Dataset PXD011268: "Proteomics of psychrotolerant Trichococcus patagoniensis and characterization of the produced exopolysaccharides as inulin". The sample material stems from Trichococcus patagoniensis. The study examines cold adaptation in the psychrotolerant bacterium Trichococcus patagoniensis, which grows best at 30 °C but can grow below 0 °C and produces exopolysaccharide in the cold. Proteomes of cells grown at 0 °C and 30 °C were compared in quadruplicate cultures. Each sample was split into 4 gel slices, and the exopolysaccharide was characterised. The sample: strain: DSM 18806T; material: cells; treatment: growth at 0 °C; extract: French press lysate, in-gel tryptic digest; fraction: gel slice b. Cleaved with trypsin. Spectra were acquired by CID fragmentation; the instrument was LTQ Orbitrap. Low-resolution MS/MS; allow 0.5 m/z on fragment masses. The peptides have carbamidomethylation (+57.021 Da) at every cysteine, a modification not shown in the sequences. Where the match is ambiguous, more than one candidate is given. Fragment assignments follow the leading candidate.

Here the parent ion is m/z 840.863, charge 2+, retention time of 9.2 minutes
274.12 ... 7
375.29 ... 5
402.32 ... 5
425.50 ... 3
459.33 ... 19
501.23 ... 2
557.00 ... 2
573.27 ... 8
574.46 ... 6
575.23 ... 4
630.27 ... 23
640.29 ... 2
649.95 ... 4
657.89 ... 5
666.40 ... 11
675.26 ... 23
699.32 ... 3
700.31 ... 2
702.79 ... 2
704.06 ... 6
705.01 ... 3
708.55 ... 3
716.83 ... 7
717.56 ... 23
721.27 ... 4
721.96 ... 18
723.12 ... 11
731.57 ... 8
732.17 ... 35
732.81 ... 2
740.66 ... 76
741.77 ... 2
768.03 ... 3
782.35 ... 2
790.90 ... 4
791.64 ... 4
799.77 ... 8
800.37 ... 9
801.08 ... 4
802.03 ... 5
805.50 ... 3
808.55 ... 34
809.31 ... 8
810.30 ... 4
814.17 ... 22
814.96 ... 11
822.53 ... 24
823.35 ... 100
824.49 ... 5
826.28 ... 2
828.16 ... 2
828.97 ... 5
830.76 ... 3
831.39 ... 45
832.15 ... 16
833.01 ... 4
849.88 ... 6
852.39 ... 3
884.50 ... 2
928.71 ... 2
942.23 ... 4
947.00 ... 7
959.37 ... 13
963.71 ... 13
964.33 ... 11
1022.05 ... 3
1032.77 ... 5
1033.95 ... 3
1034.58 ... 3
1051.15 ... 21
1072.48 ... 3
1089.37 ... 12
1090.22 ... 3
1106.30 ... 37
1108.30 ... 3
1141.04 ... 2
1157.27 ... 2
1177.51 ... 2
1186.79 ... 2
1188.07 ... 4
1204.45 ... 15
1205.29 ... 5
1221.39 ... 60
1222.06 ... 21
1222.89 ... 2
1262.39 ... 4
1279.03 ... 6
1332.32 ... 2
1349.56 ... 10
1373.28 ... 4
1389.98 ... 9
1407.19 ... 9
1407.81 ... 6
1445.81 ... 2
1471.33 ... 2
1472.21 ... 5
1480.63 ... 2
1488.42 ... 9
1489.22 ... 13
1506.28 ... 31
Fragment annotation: 274.12: y2 | 459.33: y4 | 573.27: y5 | 630.27: y6 | 831.39: y8 | 959.37: y9 | 1106.30: y10 | 1221.39: y11 | 1349.56: y12 | 675.26: y12^2 | 1480.63: y13 | 740.66: y13^2 | 721.96: b6 | 964.33: b8 | 1051.15: b9 | 1108.30: b10 | 1407.19: b13 | 1506.28: b14 | 699.32: y7-H2O | 814.17: y8-NH3 | 942.23: y9-NH3 | 1089.37: y10-NH3 | 666.40: y12-H2O^2 | 557.00: b5-H2O | 704.06: b6-H2O | 1262.39: b12-NH3 | 1488.42: b14-H2O | 1204.45: b11-H2O or y11-NH3
Proposed peptides:
1. AEMQDM[+15.9949]QNSGNGQVR	0.99
PTMs: oxidation on M6
Formula: C63H105N23O27S2
Theoretical neutral mass: 1679.6992 Da
Matched intensity: 48%
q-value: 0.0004
Taxon: Trichococcus patagoniensis
Neutral mass: 1679.711 Da
Residues whose order the peaks leave open: A1-E2, G12-Q13